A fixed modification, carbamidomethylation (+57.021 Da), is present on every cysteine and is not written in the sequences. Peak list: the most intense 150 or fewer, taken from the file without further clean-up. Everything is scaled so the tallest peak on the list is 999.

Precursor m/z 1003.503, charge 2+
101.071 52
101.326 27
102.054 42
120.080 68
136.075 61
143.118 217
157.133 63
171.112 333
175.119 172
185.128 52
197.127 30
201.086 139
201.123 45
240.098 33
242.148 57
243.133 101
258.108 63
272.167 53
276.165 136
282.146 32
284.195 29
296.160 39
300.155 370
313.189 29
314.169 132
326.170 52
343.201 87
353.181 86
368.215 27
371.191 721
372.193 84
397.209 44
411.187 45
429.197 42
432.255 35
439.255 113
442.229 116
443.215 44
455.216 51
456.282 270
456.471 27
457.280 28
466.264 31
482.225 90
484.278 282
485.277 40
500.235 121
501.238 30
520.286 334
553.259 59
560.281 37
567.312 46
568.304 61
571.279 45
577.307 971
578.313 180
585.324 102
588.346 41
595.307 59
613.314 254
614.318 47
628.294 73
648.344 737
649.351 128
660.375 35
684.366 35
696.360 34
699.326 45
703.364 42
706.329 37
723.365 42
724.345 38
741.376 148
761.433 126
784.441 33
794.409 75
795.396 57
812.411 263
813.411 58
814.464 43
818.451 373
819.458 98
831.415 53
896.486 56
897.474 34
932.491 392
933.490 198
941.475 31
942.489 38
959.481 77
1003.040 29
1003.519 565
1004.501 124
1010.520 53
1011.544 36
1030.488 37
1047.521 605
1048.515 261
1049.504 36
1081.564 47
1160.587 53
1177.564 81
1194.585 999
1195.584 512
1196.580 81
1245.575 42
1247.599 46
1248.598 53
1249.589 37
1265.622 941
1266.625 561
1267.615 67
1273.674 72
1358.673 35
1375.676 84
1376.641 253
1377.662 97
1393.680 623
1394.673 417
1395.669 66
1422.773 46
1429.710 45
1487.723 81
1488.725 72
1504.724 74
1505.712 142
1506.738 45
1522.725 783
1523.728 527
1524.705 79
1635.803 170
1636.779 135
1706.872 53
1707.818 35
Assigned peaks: 175.119 [y1 +R]; 276.165 [y2 +T]; 520.286 [y4 +PF]; 577.307 [y5 +G]; 648.344 [y6 +A]; 761.433 [y7 +L]; 818.451 [y8 +G]; 932.491 [y9 +N]; 1047.521 [y10 +D]; 1194.585 [y11 +F]; 1265.622 [y12 +A]; 1393.680 [y13 +Q]; 1522.725 [y14 +E]; 1635.803 [y15 +L]; 171.112 [b2 +GL]; 300.155 [b3 +E]; 371.191 [b4 +A]; 484.278 [b5 +L]; 613.314 [b6 +E]; 741.376 [b7 +Q]; 812.411 [b8 +A]; 959.481 [b9 +F]; 1245.575 [b12 +DNG]; 560.281 [y5-17]; 1030.488 [y10-17]; 1177.564 [y11-17]; 1248.598 [y12-17]; 1375.676 [y13-18]; 1504.724 [y14-18]; 1505.712 [y14-17]; 282.146 [b3-18]; 353.181 [b4-18]; 466.264 [b5-18]; 595.307 [b6-18]; 723.365 [b7-18]; 724.345 [b7-17]; 794.409 [b8-18]; 941.475 [b9-18]; 143.118 [a2]; 456.282 [a5]; 585.324 [a6]; 157.133 [AL-28 internal]; 185.128 [AL internal]; 201.086 [EA internal]; 240.098 [EQ-18 internal]; 242.148 [GLA internal]; 243.133 [LE internal]; 258.108 [EQ internal]; 296.160 [LEA-18 internal]; 314.169 [LEA internal]; 442.229 [ALEQ internal]; 443.215 [EALE internal]; 101.071 [Imm-Q]; 102.054 [Imm-E]; 120.080 [Imm-F]; 372.193 [b4+i]; 485.277 [b5+i]; 578.313 [y5+i]; 614.318 [b6+i]; 649.351 [y6+i]; 813.411 [b8+i]; 819.458 [y8+i]; 933.490 [y9+i]; 1048.515 [y10+i]; 1195.584 [y11+i]; 1196.580 [y11+2i]; 1266.625 [y12+i]; 1394.673 [y13+i]; 1395.669 [y13+2i]; 1523.728 [y14+i]
Top candidate: GLEALEQAFDNGLAGPFTR
Assignment confidence: very high
Modifications: none
Matched intensity: 79%
Backbone bonds with an ion: 16 of 18
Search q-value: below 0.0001
Precursor neutral mass: 2004.991 Da
Order taken from the database: G1-L2, P16-F17

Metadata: Protein digestion was performed with trypsin. The mass spectrometer used was Orbitrap Exploris 480, with HCD as the fragmentation method.